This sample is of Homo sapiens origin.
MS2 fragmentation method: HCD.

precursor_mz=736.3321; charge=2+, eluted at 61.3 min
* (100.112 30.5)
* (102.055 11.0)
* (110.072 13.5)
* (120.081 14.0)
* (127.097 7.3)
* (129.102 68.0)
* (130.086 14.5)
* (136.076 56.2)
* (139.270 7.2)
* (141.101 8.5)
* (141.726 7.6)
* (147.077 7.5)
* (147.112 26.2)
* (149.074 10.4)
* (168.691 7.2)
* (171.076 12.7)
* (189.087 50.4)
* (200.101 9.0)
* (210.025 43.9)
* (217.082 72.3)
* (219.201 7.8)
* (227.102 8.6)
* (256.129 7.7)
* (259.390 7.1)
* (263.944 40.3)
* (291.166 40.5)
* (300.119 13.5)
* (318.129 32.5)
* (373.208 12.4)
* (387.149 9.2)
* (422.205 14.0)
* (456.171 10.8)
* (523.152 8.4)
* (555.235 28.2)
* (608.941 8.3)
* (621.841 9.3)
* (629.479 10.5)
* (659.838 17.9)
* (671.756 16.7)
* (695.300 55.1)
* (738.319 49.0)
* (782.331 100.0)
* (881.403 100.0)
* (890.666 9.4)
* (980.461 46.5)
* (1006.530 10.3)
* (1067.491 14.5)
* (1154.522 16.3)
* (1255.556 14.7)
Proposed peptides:
#1 SETSSVVSGSEMSGK 0.99
Elemental formula: C57H98N16O27S | Calculated mass: 1470.6508 Da | Precursor mass error: -0.8 ppm | Explained intensity: 58% | Bonds covered: 10 of 14 | From protein: Elongator complex protein 1 (ELP1, O95163) | Organism: Homo sapiens | Residues the ladder does not order: S1-E2, G9-E11, S13-G14
Fragment annotation:
* (100.112 30.5) unknown
* (102.055 11.0) imm. E
* (110.072 13.5) unknown
* (120.081 14.0) unknown
* (127.097 7.3) unknown
* (129.102 68.0) y1-H2O+
* (130.086 14.5) y1-NH3+
* (136.076 56.2) unknown
* (139.270 7.2) unknown
* (141.101 8.5) unknown
* (141.726 7.6) unknown
* (147.077 7.5) unknown
* (147.112 26.2) y1+
* (149.074 10.4) unknown
* (168.691 7.2) unknown
* (171.076 12.7) unknown
* (189.087 50.4) a2+
* (200.101 9.0) unknown
* (210.025 43.9) unknown
* (217.082 72.3) b2+
* (219.201 7.8) unknown
* (227.102 8.6) unknown
* (256.129 7.7) unknown
* (259.390 7.1) unknown
* (263.944 40.3) unknown
* (291.166 40.5) y3+
* (300.119 13.5) b3-H2O+
* (318.129 32.5) b3+
* (373.208 12.4) int(SSVV)
* (387.149 9.2) b4-H2O+
* (422.205 14.0) y4+
* (456.171 10.8) unknown
* (523.152 8.4) unknown
* (555.235 28.2) unknown
* (608.941 8.3) unknown
* (621.841 9.3) unknown
* (629.479 10.5) unknown
* (659.838 17.9) unknown
* (671.756 16.7) unknown
* (695.300 55.1) y7+
* (738.319 49.0) unknown
* (782.331 100.0) y8+
* (881.403 100.0) y9+
* (890.666 9.4) unknown
* (980.461 46.5) y10+
* (1006.530 10.3) unknown
* (1067.491 14.5) y11+
* (1154.522 16.3) y12+
* (1255.556 14.7) unknown